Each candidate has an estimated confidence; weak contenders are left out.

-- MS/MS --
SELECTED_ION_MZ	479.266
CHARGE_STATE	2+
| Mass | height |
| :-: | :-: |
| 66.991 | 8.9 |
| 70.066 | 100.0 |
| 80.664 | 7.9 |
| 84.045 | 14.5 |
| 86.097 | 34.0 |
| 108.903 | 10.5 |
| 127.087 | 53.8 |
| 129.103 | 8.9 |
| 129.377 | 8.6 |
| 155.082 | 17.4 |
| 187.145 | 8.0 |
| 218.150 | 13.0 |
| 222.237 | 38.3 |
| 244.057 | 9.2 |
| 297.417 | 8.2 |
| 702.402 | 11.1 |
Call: GPTLEELAK 90%
Modified residues: none
Formula: C42H72N10O15
Explained intensity: 72%
Taxon: Sordaria macrospora
Neutral mass: 956.517 Da
Peak annotations: 218.150 y(2), 702.402 y(6), 155.082 b(2), 129.103 y(1)-H2O, 127.087 a(2), 70.066 immonium P, 84.045 immonium E-H2O, 86.097 immonium L/I

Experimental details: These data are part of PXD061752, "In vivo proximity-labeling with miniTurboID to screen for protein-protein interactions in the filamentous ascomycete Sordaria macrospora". Sampled organism(s): Sordaria macrospora. Mycelium grown 3 days in BMM, biotin pulse; lysis, Strep-Tactin affinity capture of biotinylated proteins, SDS-PAGE, in-gel trypsin digestion, C18 StageTips; nanoLC C18 on Q Exactive HF, data-dependent top10 HCD; MaxQuant LFQ. Recorded for this sample: material: mycelium, biotin affinity-enriched proteins; medium: Biomalt maize medium. Proteins were subjected to digestion with trypsin. Acquisition was done on Q Exactive HF. Fragments with a clear isotope pattern were recalculated as singly charged ions.